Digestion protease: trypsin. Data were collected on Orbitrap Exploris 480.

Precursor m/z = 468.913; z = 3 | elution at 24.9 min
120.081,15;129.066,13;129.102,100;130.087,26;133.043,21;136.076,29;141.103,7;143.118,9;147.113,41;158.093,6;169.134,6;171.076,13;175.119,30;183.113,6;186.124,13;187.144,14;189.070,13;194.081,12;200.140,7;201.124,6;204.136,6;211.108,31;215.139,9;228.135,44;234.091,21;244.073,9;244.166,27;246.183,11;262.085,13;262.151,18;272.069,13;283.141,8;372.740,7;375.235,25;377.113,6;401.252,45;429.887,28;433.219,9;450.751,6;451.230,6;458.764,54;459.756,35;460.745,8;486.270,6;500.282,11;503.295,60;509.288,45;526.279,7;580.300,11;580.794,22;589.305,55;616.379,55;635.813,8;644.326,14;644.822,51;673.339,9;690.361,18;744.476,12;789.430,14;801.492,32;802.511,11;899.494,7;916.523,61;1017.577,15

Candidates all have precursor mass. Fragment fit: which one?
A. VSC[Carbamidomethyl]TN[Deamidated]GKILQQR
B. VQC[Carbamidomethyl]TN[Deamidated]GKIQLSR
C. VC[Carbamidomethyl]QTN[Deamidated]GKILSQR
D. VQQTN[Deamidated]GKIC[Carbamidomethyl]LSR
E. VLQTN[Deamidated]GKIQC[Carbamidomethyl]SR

B, sequence VQC[Carbamidomethyl]TN[Deamidated]GKIQLSR.

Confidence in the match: 0.99
Ions assigned: 133.043 -> immonium C(cam), 158.093 -> y1-NH3, 175.119 -> y1, 183.113 -> int LS-H2O, 186.124 -> int GK, 200.140 -> a2, 201.124 -> int LS, 211.108 -> b2-NH3, 228.135 -> b2, 234.091 -> int C[Carbamidomethyl]T-CO, 244.073 -> int C[Carbamidomethyl]T-H2O, 262.085 -> int C[Carbamidomethyl]T, 262.151 -> y2, 372.740 -> y6++, 375.235 -> y3, 377.113 -> int C[Carbamidomethyl]TN[Deamidated], 401.252 -> y7++, 458.764 -> y8++, 486.270 -> y4-NH3, 500.282 -> y9-H2O++, 503.295 -> y4, 509.288 -> y9++, 580.300 -> y10-H2O++, 580.794 -> y10-NH3++, 589.305 -> y10++, 616.379 -> y5, 644.326 -> y11-H2O++, 644.822 -> y11-NH3++, 744.476 -> y6, 801.492 -> y7, 899.494 -> y8-NH3, 916.523 -> y8, 1017.577 -> y9